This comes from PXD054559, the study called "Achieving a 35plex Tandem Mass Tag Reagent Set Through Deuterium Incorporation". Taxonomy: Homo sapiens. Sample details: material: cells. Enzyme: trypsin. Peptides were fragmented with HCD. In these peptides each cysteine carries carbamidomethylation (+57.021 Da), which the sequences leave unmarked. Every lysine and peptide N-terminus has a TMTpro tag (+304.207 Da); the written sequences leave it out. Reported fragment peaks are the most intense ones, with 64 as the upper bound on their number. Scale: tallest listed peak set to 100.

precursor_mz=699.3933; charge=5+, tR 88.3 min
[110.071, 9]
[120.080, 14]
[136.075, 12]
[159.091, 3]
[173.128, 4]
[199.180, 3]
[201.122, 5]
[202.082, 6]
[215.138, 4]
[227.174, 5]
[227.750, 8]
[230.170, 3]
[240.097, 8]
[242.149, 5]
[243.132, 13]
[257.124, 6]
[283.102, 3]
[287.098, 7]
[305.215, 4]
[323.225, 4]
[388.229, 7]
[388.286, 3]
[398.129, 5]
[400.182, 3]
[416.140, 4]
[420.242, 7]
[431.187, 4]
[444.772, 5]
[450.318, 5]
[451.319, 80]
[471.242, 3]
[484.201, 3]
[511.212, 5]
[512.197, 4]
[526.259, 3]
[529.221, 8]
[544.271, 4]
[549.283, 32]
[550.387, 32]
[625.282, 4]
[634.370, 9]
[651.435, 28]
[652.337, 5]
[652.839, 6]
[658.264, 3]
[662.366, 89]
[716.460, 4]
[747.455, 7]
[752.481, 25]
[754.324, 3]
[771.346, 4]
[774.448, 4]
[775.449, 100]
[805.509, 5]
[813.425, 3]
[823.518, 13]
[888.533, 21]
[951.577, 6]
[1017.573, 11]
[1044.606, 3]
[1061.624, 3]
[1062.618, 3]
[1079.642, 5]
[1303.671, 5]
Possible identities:
1. DELILEGNDIELVSNSAALIQQATTVK	99%
Mass error: +2.3 ppm
Matched intensity: 78%
Protein match: Large ribosomal subunit protein uL6 (RPL9, P32969)
Location: 142-168
Taxon: Homo sapiens
Precursor neutral mass: 3491.930 Da
Order not shown by the fragments: G7-D9, I10-I20
Fragment matches:
b4 775.449
b3 662.366
y1 451.319
b2 549.283
y2 550.387
y3 651.435
y4 752.481
b5 888.533
EL internal 243.132
y5 823.518
b6 1017.573
a3 634.370
GND internal 287.098
b1 420.242
a4 747.455
y6 951.577
QQ internal 257.124
SN internal 202.082
y5-H2O 805.509
IQ internal 242.149
TV internal 201.122
b9 1303.671
y7 1079.642
LI internal 227.174
TV-CO internal 173.128
EGND internal 416.140
whole tag 305.215
EL-CO internal 215.138
DIEL internal 471.242
GNDI internal 400.182
y7-NH3 1062.618
LI-CO internal 199.180
y7-H2O 1061.624